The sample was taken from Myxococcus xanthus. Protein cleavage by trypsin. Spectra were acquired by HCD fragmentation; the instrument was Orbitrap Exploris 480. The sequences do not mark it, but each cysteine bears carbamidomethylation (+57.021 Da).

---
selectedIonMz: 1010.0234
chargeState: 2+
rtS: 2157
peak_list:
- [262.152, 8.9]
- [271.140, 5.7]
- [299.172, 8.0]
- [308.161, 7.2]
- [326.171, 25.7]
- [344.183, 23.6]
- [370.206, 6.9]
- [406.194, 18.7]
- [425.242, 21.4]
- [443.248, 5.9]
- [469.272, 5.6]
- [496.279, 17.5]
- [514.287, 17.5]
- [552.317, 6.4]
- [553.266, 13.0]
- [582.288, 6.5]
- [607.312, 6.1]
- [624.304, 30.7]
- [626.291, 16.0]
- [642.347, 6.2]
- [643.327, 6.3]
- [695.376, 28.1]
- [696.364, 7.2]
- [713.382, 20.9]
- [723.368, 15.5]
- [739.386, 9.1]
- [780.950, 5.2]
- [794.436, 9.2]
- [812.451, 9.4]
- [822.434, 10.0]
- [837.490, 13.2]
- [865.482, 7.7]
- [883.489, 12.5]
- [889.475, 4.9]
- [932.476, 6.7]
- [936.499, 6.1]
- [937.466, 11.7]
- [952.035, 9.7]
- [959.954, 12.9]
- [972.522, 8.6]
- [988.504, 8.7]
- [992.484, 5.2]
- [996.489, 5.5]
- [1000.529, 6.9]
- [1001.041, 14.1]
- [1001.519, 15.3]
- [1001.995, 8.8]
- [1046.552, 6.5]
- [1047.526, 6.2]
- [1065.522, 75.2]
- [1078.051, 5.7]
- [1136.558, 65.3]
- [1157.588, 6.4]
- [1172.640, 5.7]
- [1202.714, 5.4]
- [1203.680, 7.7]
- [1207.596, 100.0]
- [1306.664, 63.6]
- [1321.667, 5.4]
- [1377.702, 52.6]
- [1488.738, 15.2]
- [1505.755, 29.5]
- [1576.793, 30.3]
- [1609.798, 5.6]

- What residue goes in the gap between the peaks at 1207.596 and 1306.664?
  The residue matching the gap of 99.068 is valine (V), residue mass 99.068.

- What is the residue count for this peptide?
  The peptide is 21 residues long.

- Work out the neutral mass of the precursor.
  Mass (neutral) 2018.032 Da, computed as (m/z − 1.00728) × 2.

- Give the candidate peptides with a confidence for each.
  ELTVAQAVAAGADVVAFSGDK [99%]

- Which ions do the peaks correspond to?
  1207.596 = y13; 1065.522 = y11; 1136.558 = y12; 1306.664 = y14; 1377.702 = y15; 624.304 = y6; 1576.793 = y17; 1505.755 = y16; 695.376 = b7-H2O; 326.171 = b3-H2O; 344.183 = b3; 425.242 = b4-H2O; 713.382 = b7; 406.194 = y4; 514.287 = b5; 496.279 = b5-H2O; 723.368 = y7; 1001.519 = p-NH3^2; 1488.738 = y16-NH3; 553.266 = y5; 883.489 = b9; 937.466 = y9; 822.434 = y8; 812.451 = b8; 794.436 = b8-H2O; 299.172 = internal VAQ; 865.482 = b9-H2O; 696.364 = b7-NH3; 370.206 = internal VAQA; 642.347 = b6; 443.248 = b4; 271.140 = internal AQA

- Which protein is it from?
  L-seryl-tRNA(Sec) selenium transferase (selA, A0AAE6G055), residues 278 to 298.

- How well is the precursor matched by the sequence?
  Taking 1010.0233 as the calculated m/z, the error equals +0.1 ppm.

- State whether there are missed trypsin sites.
  No missed cleavages.

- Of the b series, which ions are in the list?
  b3, b4, b5, b6, b7, b8 and b9.